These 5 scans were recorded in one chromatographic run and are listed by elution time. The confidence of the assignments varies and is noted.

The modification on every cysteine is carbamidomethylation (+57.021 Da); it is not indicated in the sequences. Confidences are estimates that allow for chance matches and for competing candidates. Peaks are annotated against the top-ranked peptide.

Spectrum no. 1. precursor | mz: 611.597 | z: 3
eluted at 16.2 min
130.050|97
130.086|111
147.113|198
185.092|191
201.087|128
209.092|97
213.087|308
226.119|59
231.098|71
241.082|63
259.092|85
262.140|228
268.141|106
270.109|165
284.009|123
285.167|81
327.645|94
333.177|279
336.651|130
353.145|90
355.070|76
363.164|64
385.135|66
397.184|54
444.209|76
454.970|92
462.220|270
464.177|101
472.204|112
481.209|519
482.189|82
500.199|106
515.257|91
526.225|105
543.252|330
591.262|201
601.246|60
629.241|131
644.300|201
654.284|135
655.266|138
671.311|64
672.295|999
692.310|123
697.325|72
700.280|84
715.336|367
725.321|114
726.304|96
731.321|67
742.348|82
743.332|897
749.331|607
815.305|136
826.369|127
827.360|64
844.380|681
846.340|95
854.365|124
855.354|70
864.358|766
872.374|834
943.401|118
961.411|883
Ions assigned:
  130.086 y1-NH3
  147.113 y1
  185.092 internal PD-CO
  201.087 internal Q[+0.9840]A
  213.087 internal PD
  231.098 internal TE
  241.082 internal EE-H2O
  259.092 internal EE
  262.140 y2
  268.141 b2-NH3
  270.109 internal PDG
  285.167 b2
  327.645 b5-H2O 2+
  333.177 y3
  336.651 b5 2+
  363.164 b6-H2O 2+
  397.184 b3-NH3
  444.209 y4-H2O
  462.220 y4
  472.204 y9-H2O 2+
  481.209 y9 2+
  500.199 internal PDGTE
  515.257 a4
  526.225 b4-NH3
  543.252 b4
  591.262 y5
  629.241 internal PDGTEE
  644.300 a5
  654.284 b5-H2O
  655.266 b5-NH3
  672.295 b5
  692.310 y6
  715.336 a6
  725.321 b6-H2O
  726.304 b6-NH3
  731.321 y7-H2O
  743.332 b6
  749.331 y7
  844.380 a7
  846.340 y8-H2O
  854.365 b7-H2O
  855.354 b7-NH3
  864.358 y8
  872.374 b7
  943.401 y9-H2O
  961.411 y9
Putative IDs:
1. QREEQ[+0.9840]AEPDGTEEADK - 0.98
Protein: Myosin-7 (MYH7, P12883); Species: Homo sapiens; Precursor neutral mass: 1831.769 Da

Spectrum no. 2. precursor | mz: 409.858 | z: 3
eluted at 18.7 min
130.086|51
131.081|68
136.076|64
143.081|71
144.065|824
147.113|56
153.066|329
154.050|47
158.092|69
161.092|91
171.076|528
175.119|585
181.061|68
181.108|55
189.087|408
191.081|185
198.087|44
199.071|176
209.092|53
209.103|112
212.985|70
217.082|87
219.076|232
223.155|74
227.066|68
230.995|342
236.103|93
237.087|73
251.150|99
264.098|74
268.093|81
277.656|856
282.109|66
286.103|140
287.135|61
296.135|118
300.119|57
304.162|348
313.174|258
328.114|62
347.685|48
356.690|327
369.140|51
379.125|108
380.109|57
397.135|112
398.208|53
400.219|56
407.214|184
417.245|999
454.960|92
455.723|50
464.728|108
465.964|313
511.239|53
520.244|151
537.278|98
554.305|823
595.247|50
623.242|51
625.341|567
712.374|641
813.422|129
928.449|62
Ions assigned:
  144.065 a1
  158.092 y1-NH3
  161.092 internal TS-CO
  171.076 internal TS-H2O
  175.119 y1
  181.108 internal AH-CO
  189.087 internal TS
  199.071 internal DT-H2O
  209.103 internal AH
  217.082 internal DT
  223.155 internal HL-CO
  251.150 internal HL
  277.656 y4 2+
  282.109 b2-H2O
  287.135 y2-NH3
  296.135 internal SAH
  300.119 b2
  304.162 y2
  313.174 y5 2+
  347.685 y6-H2O 2+
  356.690 y6 2+
  397.135 b3-H2O
  398.208 y7-H2O 2+
  400.219 y3-NH3
  407.214 y7 2+
  417.245 y3
  455.723 y8-H2O 2+
  464.728 y8 2+
  520.244 y9-NH3 2+
  537.278 y4-NH3
  554.305 y4
  625.341 y5
  712.374 y6
  813.422 y7
  928.449 y8
Putative IDs:
1. [+42.0106]-EQDTSAHLER - 0.99
Precursor neutral mass: 1226.552 Da

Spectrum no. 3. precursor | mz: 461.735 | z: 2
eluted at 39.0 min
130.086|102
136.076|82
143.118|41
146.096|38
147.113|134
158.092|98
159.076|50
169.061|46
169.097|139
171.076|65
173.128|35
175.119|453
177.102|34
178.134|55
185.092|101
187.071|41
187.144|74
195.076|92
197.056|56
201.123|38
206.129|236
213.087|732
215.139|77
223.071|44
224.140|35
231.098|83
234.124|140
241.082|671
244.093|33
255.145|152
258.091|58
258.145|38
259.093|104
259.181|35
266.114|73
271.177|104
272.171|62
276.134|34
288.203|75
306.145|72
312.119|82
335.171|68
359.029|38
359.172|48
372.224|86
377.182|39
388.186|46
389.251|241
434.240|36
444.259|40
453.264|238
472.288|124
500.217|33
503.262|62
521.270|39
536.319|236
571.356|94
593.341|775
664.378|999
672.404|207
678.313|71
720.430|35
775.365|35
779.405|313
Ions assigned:
  158.092 y1-NH3
  159.076 internal DA-CO
  175.119 y1
  187.071 internal DA
  187.144 internal TL-CO
  215.139 internal TL
  231.098 a2
  241.082 b2-H2O
  244.093 internal DAG
  259.093 b2
  271.177 y2-NH3
  276.134 internal AGF
  288.203 y2
  306.145 internal GFT
  312.119 b3-H2O
  372.224 y3-NH3
  377.182 internal AGFT
  389.251 y3
  536.319 y4
  593.341 y5
  664.378 y6
  779.405 y7
Putative IDs:
1. [+42.0106]-TDAGFTLR - 0.99
Protein: Vinculin (VCL, P18206); Species: Homo sapiens; Precursor neutral mass: 921.455 Da

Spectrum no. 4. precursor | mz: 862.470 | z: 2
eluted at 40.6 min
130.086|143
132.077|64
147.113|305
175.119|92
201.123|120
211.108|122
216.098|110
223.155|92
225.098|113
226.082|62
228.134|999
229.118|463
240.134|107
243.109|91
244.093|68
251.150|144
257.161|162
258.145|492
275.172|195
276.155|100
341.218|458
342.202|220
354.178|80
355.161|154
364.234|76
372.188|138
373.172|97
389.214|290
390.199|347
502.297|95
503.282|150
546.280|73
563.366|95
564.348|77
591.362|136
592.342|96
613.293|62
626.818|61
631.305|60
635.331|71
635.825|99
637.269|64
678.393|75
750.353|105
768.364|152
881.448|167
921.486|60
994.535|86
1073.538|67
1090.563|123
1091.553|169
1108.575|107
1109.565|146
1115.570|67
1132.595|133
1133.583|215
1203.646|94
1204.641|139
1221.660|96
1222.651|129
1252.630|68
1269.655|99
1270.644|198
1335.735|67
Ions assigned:
  130.086 y1-NH3
  147.113 y1
  201.123 internal SL
  211.108 b2-NH3
  216.098 internal SQ
  223.155 internal LH-CO
  225.098 internal HS
  228.134 b2
  229.118 internal IN[+0.9840]
  243.109 internal QN
  244.093 internal N[+0.9840]Q
  251.150 internal LH
  257.161 y2-H2O
  258.145 y2-NH3
  275.172 y2
  341.218 b3
  342.202 internal LIN[+0.9840]
  364.234 internal LLH
  372.188 y3-H2O
  373.172 y3-NH3
  390.199 y3
  503.282 y4
  546.280 b10-NH3 2+
  563.366 a5
  591.362 b5
  626.818 y11-H2O 2+
  635.825 y11 2+
  678.393 b6
  1090.563 b10-H2O
  1091.553 b10-NH3
  1108.575 b10
  1115.570 y10-H2O
  1133.583 y10
  1203.646 b11-H2O
  1204.641 b11-NH3
  1221.660 b11
  1252.630 y11-H2O
  1270.644 y11
Putative IDs:
1. VQLLHSQNTSLIN[+0.9840]QK - 0.75
2. VQLLHSQN[+0.9840]TSLINQK - 0.10
3. VQLLHSQ[+0.9840]NTSLINQK - 0.05
The fragments leave the site open.
Precursor neutral mass: 1722.925 Da

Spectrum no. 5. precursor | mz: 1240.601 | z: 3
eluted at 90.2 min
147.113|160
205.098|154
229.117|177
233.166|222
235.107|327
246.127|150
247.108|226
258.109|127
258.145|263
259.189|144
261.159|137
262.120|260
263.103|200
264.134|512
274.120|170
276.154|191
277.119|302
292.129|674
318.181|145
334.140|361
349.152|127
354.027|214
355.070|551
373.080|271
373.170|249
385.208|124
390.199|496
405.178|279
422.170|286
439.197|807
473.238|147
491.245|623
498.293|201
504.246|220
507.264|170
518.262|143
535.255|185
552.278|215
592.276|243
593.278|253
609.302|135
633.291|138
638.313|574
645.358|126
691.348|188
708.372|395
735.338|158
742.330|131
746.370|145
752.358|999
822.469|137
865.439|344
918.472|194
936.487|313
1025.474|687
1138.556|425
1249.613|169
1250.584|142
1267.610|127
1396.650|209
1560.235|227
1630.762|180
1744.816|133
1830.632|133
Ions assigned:
  147.113 y1
  205.098 internal GF
  229.117 internal LD
  233.166 internal FI-CO
  235.107 internal SF
  246.127 y4 2+
  258.145 y2-H2O
  261.159 internal FI
  262.120 internal FN
  263.103 internal FD
  264.134 a2
  274.120 b2-H2O
  276.154 y2
  277.119 internal FE
  292.129 b2
  318.181 internal FIG
  334.140 internal GFE
  349.152 internal FNS
  373.170 y3-NH3
  385.208 internal GVLD
  390.199 y3
  405.178 internal AGFE
  422.170 b3-NH3
  439.197 b3
  473.238 y4-H2O
  491.245 y4
  535.255 b4-NH3
  552.278 b4
  592.276 b5-NH3
  609.302 b5
  638.313 y5
  691.348 b6-NH3
  708.372 b6
  735.338 y6-NH3
  752.358 y6
  865.439 y7
  918.472 b8-H2O
  936.487 b8
  1025.474 y8
  1138.556 y9
  1250.584 y10-NH3
  1267.610 y10
  1396.650 y11
  1630.762 y13
Putative IDs:
1. QYFIGVLDIAGFEIFDFNSFEQ[+0.9840]LCINFTNEK - 0.50
2. QYFIGVLDIAGFEIFDFNSFEQLCINFTNEK with an M+1 precursor - 0.40
Deamidation and a 13C precursor both add about 1 Da.
Precursor neutral mass: 3718.781 Da

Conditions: The sample is from Homo sapiens. Recorded for this sample: clinical group: histologically normal; time: fetal; material: heart; extract: SDS-PAGE gel protein fractionation; method: gel fractionation, LTQ Orbitrap Velos; fraction: 08. Cleaved with trypsin. Precursor fragmentation: HCD.